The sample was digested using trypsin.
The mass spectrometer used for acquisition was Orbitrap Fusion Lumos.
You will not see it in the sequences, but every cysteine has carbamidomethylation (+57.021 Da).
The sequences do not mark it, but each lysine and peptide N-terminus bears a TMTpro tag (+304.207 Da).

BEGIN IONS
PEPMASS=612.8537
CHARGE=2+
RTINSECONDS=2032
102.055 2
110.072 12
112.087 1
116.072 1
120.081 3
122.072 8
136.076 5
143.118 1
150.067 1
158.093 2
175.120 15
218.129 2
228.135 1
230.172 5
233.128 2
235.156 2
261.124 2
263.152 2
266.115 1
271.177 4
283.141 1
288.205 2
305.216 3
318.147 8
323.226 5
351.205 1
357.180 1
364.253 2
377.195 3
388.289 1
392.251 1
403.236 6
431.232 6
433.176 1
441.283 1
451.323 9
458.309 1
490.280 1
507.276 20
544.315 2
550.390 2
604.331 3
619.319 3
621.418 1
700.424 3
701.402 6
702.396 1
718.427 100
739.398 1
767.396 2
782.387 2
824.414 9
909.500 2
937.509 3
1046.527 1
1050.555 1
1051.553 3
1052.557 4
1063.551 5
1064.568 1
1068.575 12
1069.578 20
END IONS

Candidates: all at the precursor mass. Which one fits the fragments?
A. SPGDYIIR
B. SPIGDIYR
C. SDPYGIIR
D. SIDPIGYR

C, that is, SDPYGIIR. Matches (b and y ions) = 5 for A, 2 for B, 10 for C and 2 for D.

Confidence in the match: 99%
Fragment ions:
112.087 imm(R-NH3)
136.076 imm(Y)
158.093 y1-NH3
175.120 y1
233.128 int(PY-CO)
261.124 int(PY)
271.177 y2-NH3
288.205 y2
305.216 cleaved tag
318.147 int(PYG)
351.205 y6-NH3^2+
364.253 a1
392.251 b1
431.232 int(PYGI)
433.176 int(DPYG)
441.283 y4-NH3
458.309 y4
507.276 b2
544.315 int(PYGII)
604.331 b3
701.402 y6-NH3
718.427 y6
739.398 a4
767.396 b4
824.414 b5
909.500 a6
937.509 b6